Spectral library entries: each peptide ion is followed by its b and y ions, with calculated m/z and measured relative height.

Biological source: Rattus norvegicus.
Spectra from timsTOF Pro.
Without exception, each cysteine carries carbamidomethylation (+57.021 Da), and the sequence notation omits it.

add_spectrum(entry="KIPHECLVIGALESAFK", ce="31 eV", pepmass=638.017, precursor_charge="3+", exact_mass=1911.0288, data={383.189: (99, "b(6)^2"), 439.731: (60, "b(7)^2"), 452.250: (31, "y(4)"), 468.263: (59, "y(9)^2"), 489.266: (83, "b(8)^2"), 545.807: (90, "b(9)^2"), 574.318: (45, "b(10)^2"), 581.293: (38, "y(5)"), 609.837: (58, "b(11)^2"), 654.355: (52, "y(12)^2"), 694.377: (6, "y(6)"), 730.900: (73, "b(13)^2"), 765.371: (29, "b(6)"), 765.414: (22, "y(7)"), 774.416: (36, "b(14)^2"), 809.935: (33, "b(15)^2"), 822.436: (100, "y(8)"), 835.932: (38, "y(15)^2"), 878.455: (44, "b(7)"), 892.474: (41, "y(16)^2"), 935.520: (39, "y(9)"), 977.524: (31, "b(8)"), 1034.588: (56, "y(10)"), 1090.608: (19, "b(9)")})

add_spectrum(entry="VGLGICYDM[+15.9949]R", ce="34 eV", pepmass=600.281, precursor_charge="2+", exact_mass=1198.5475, data={322.154: (73, "y(2)"), 327.203: (48, "b(4)"), 440.287: (62, "b(5)"), 600.245: (43, "y(4)"), 760.275: (100, "y(5)"), 873.359: (31, "y(6)"), 930.381: (64, "y(7)"), 1043.465: (41, "y(8)"), 1100.486: (26, "y(9)")})

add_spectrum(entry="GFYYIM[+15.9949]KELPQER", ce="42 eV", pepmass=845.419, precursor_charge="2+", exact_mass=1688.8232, data={368.160: (60, "b(3)"), 432.220: (32, "y(3)"), 529.273: (100, "y(4)"), 531.224: (35, "b(4)"), 642.357: (94, "y(5)"), 644.308: (51, "b(5)"), 771.400: (68, "y(6)"), 791.343: (17, "b(6)"), 899.495: (32, "y(7)"), 919.438: (39, "b(7)"), 1046.530: (25, "y(8)"), 1048.481: (58, "b(8)"), 1159.614: (6, "y(9)"), 1161.565: (40, "b(9)"), 1322.677: (34, "y(10)")})

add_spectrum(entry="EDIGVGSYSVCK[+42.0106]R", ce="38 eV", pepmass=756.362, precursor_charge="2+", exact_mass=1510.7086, data={245.077: (34, "b(2)"), 345.224: (84, "y(2)"), 358.161: (46, "b(3)"), 415.182: (24, "b(4)"), 505.255: (88, "y(3)"), 514.251: (59, "b(5)"), 571.272: (25, "b(6)"), 604.324: (36, "y(4)"), 658.304: (44, "b(7)"), 691.356: (48, "y(5)"), 854.419: (42, "y(6)"), 941.451: (30, "y(7)"), 998.472: (100, "y(8)"), 1097.541: (50, "y(9)"), 1154.562: (15, "y(10)"), 1267.646: (34, "y(11)")})

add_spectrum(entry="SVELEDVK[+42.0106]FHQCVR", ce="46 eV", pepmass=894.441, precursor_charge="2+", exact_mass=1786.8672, data={274.187: (48, "y(2)"), 316.150: (60, "b(3)"), 429.234: (7, "b(4)"), 434.218: (61, "y(3)"), 558.277: (77, "b(5)"), 562.277: (49, "y(4)"), 673.304: (33, "b(6)"), 699.336: (100, "y(5)"), 772.372: (43, "b(7)"), 846.404: (85, "y(6)"), 942.478: (23, "b(8)"), 1016.509: (17, "y(7)"), 1226.605: (56, "b(10)"), 1230.605: (41, "y(9)"), 1359.647: (7, "y(10)")})

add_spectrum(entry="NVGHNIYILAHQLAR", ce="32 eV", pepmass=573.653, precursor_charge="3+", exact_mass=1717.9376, data={312.682: (68, "y(5)^2"), 348.201: (43, "y(6)^2"), 359.240: (27, "y(3)"), 399.698: (45, "b(7)^2"), 408.199: (50, "b(4)"), 487.299: (49, "y(4)"), 512.782: (28, "b(9)^2"), 522.242: (31, "b(5)"), 599.359: (21, "y(10)^2"), 624.358: (97, "y(5)"), 635.326: (48, "b(6)"), 656.380: (35, "y(11)^2"), 680.860: (28, "b(12)^2"), 695.395: (100, "y(6)"), 724.910: (40, "y(12)^2"), 753.420: (62, "y(13)^2"), 798.389: (46, "b(7)"), 808.479: (59, "y(7)"), 911.473: (29, "b(8)"), 921.563: (55, "y(8)"), 1024.557: (34, "b(9)"), 1084.626: (22, "y(9)"), 1095.595: (30, "b(10)"), 1197.710: (5, "y(10)"), 1311.753: (12, "y(11)"), 1505.834: (5, "y(13)")})

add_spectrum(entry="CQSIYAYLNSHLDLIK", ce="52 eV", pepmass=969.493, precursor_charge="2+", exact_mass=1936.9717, data={289.096: (8, "b(2)"), 373.281: (60, "y(3)"), 376.129: (65, "b(3)"), 488.308: (21, "y(4)"), 489.213: (42, "b(4)"), 601.392: (38, "y(5)"), 652.276: (61, "b(5)"), 723.313: (48, "b(6)"), 825.483: (38, "y(7)"), 886.376: (20, "b(7)"), 939.526: (43, "y(8)"), 999.460: (36, "b(8)"), 1052.610: (100, "y(9)"), 1286.710: (27, "y(11)"), 1449.774: (8, "y(12)")})

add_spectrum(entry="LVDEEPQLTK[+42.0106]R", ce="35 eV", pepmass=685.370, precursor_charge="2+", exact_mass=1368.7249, data={328.187: (30, "b(3)"), 345.224: (12, "y(2)"), 446.272: (77, "y(3)"), 457.229: (32, "b(4)"), 559.356: (60, "y(4)"), 586.272: (44, "b(5)"), 683.325: (32, "b(6)"), 687.415: (62, "y(5)"), 784.468: (100, "y(6)"), 913.510: (37, "y(7)"), 924.467: (5, "b(8)"), 1025.515: (31, "b(9)"), 1042.553: (20, "y(8)"), 1157.580: (49, "y(9)"), 1256.648: (16, "y(10)")})

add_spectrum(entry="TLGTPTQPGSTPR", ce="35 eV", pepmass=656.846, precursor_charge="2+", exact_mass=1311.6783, data={215.139: (68, "b(2)"), 272.172: (47, "y(2)"), 373.208: (64, "b(4)"), 373.219: (36, "y(3)"), 460.251: (35, "y(4)"), 470.261: (33, "b(5)"), 517.273: (37, "y(5)"), 614.326: (90, "y(6)"), 699.367: (48, "b(7)"), 742.384: (19, "y(7)"), 843.432: (28, "y(8)"), 940.473: (84, "b(10)"), 940.485: (100, "y(9)"), 1041.521: (23, "b(11)"), 1041.532: (11, "y(10)"), 1098.554: (47, "y(11)")})